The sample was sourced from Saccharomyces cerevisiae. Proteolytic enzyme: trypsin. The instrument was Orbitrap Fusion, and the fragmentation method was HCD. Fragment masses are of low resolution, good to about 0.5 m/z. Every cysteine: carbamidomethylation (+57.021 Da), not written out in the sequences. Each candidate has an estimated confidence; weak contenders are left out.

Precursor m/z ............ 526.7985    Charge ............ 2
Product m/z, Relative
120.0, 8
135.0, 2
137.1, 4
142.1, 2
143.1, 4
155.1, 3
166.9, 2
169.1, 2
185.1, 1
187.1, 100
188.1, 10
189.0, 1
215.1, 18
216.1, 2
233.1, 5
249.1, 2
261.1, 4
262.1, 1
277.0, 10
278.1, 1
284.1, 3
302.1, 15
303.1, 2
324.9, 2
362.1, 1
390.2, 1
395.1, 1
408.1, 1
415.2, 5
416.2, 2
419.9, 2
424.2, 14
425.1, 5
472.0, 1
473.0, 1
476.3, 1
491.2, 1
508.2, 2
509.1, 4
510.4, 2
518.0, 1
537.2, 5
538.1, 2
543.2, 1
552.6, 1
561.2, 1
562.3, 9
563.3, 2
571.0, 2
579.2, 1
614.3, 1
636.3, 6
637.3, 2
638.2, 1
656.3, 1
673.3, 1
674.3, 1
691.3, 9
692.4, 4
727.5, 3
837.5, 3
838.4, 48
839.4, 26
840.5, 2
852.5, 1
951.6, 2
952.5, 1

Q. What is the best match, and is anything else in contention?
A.
#1 TLFEFIFK[Label:13C(6)15N(2)], firm

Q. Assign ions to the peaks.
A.
| m/z | ion |
|---|---|
| 155.1 | y_1 |
| 302.1 | y_2 |
| 415.2 | y_3 |
| 562.3 | y_4 |
| 691.3 | y_5 |
| 838.4 | y_6 |
| 951.6 | y_7 |
| 215.1 | b_2 |
| 137.1 | y_1-H2O |
| 284.1 | y_2-H2O |
| 187.1 | a_2 |
| 120.0 | imm(F) |
| 563.3 | y_4 M+1 |
| 692.4 | y_5 M+1 |
| 839.4 | y_6 M+1 |
| 952.5 | y_7 M+1 |

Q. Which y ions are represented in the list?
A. y1, y2, y3, y4, y5, y6 and y7.

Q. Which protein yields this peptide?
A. RNA cytidine acetyltransferase (KRE33, P53914), residues 320 to 327.